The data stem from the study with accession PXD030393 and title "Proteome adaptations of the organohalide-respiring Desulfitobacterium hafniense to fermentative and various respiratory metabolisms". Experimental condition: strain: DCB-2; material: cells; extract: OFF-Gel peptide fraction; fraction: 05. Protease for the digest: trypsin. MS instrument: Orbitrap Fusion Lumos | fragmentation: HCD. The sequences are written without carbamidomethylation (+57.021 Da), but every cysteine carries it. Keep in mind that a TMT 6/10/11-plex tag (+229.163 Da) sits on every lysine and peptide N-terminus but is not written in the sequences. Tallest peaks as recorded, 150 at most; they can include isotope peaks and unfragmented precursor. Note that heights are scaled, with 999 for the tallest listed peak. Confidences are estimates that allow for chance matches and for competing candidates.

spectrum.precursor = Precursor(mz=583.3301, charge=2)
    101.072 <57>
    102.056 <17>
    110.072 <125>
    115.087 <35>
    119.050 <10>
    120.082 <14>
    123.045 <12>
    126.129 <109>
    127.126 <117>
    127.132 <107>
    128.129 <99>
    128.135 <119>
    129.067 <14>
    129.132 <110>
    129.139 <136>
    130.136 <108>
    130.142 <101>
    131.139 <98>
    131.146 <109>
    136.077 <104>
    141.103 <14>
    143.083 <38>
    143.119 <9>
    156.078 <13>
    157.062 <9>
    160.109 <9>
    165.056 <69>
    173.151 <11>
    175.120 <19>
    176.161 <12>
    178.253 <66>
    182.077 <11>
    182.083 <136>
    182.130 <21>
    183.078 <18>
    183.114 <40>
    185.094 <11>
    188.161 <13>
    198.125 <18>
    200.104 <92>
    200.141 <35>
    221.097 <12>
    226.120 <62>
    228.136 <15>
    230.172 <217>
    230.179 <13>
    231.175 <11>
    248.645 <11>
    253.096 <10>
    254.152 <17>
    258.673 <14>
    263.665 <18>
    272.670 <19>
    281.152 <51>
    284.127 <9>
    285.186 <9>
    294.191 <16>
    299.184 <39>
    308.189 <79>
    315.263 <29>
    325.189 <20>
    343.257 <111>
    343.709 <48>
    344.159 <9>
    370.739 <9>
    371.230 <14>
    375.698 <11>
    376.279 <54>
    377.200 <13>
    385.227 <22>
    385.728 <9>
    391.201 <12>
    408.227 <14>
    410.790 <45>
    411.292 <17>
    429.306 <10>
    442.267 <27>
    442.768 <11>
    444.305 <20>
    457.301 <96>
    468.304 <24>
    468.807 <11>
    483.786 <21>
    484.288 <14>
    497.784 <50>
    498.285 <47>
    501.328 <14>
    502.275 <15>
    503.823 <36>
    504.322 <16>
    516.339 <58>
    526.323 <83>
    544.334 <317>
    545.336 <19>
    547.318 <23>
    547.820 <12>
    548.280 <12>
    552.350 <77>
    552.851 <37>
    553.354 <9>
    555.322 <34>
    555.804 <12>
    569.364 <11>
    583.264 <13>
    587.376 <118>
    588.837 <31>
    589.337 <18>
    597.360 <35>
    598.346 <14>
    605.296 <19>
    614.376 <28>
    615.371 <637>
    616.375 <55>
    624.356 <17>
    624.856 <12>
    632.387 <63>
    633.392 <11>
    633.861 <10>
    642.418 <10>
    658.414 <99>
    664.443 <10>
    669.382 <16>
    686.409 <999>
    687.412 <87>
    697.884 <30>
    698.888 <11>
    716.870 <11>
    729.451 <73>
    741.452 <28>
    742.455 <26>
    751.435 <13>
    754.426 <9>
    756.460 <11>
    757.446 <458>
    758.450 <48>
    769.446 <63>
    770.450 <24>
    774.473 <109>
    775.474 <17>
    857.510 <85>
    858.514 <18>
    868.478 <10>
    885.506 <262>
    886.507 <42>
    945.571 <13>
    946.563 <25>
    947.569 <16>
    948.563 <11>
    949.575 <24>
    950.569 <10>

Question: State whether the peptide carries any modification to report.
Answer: No modification to report.

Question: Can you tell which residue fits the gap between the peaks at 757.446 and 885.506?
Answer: They sit 128.060 apart, and that matches glutamine (Q) (residue mass 128.059).

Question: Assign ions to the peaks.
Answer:
- 182.08: y1
- 281.15: y2
- 343.26: b1
- 457.30: b2
- 544.33: b3
- 615.37: b4
- 686.41: b5
- 757.45: b6
- 885.51: b7
- 391.20: y3-H2O
- 605.30: y6-NH3
- 526.32: b3-H2O
- 597.36: b4-H2O
- 598.35: b4-NH3
- 669.38: b5-NH3
- 868.48: b7-NH3
- 315.26: a1
- 429.31: a2
- 516.34: a3
- 587.38: a4
- 658.41: a5
- 729.45: a6
- 857.51: a7
- 115.09: internal-AA-CO
- 143.08: internal-AA
- 200.10: internal-AQ
- 200.14: internal-QV-CO
- 228.14: internal-QV
- 344.16: internal-NSAA
- 101.07: Q immonium
- 136.08: Y immonium
- 230.17: tag ion
- 126.13: reporter ion
- 127.13: reporter ion
- 127.13: reporter ion
- 128.13: reporter ion
- 128.14: reporter ion
- 129.13: reporter ion
- 129.14: reporter ion
- 130.14: reporter ion
- 130.14: reporter ion
- 131.14: reporter ion
- 131.15: reporter ion
- 231.18: tag ion iso1
- 545.34: b3 iso1
- 616.38: b4 iso1
- 687.41: b5 iso1
- 758.45: b6 iso1
- 858.51: a7 iso1
- 886.51: b7 iso1

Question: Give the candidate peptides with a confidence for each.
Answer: LNSAAAQVY, probability 0.99

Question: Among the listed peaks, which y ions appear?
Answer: y1 and y2.

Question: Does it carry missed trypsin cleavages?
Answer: None were missed.

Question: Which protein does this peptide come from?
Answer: tryptophan synthase (Dhaf_0861, B8FX38), residues 116 to 124.

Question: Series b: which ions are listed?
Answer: b1, b2, b3, b4, b5, b6 and b7.